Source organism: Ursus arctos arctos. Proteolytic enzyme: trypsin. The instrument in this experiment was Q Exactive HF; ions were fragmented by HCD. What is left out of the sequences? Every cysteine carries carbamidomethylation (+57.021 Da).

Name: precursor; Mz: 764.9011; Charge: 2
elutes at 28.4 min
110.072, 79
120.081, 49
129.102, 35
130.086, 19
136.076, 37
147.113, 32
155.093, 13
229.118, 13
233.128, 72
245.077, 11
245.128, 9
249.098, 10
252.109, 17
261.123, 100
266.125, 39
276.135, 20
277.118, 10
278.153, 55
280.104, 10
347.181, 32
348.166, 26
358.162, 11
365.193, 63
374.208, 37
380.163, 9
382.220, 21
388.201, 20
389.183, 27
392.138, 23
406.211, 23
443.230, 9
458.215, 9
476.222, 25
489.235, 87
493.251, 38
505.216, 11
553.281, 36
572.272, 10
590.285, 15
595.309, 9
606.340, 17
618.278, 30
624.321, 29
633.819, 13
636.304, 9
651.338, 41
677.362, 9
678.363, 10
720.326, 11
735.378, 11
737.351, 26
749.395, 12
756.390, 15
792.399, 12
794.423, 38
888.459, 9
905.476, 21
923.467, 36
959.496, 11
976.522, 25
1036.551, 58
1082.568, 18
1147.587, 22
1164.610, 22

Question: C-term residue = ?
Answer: Lysine, i.e. K.

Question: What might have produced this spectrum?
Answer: LNHQLEGLAFQMK - 99%

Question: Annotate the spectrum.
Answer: Imm-H (110.072); Imm-F (120.081); y1-H2O (129.102); y1-NH3 (130.086); y1 (147.113); int(NH) (252.109); y2-NH3 (261.123); int(HQ) (266.125); int(FQ) (276.135); y2 (278.153); b3-H2O (347.181); b3-NH3 (348.166); b3 (365.193); y3-H2O (388.201); y3-NH3 (389.183); y3 (406.211); b4-NH3 (476.222); b4 (493.251); y4 (553.281); b5 (606.340); y5 (624.321); y11²⁺ (651.338); b6 (735.378); precursor-NH3²⁺ (756.390); b7 (792.399); y7 (794.423); b8-NH3 (888.459); b8 (905.476); y8 (923.467); b9-NH3 (959.496); b9 (976.522); y9 (1036.551); y10-NH3 (1147.587); y10 (1164.610)

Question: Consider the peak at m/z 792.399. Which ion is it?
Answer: The peak at m/z 792.399 comes from b7, that is, the first 7 residues (LNHQLEG), charge 1+.

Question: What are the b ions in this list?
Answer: b3, b4, b5, b6, b7, b8 and b9.